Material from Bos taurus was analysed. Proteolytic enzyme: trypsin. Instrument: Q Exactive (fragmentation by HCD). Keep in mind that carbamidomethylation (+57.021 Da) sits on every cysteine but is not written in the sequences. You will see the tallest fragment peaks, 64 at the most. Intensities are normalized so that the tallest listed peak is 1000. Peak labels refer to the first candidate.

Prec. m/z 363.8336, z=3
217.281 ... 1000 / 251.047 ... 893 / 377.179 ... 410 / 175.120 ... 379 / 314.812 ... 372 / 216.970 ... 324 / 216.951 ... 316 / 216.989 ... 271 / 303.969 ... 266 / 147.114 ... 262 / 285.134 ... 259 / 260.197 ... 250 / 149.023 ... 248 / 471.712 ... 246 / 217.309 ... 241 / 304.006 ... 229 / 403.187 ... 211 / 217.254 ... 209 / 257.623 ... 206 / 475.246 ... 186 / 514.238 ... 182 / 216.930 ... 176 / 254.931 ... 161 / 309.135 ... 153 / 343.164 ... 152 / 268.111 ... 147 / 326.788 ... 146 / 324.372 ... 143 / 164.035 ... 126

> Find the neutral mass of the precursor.
Evaluating 3 × (m/z − 1.00728) gives 1088.479 Da.

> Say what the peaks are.
377.18 -> y3; 175.12 -> y1; 314.81 -> y7+++; 285.13 -> b2; 471.71 -> y7++; 403.19 -> y6++; 257.62 -> y4++; 514.24 -> y4

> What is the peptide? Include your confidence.
FHYQHSDR
Match probability: 0.99
Competing matches: none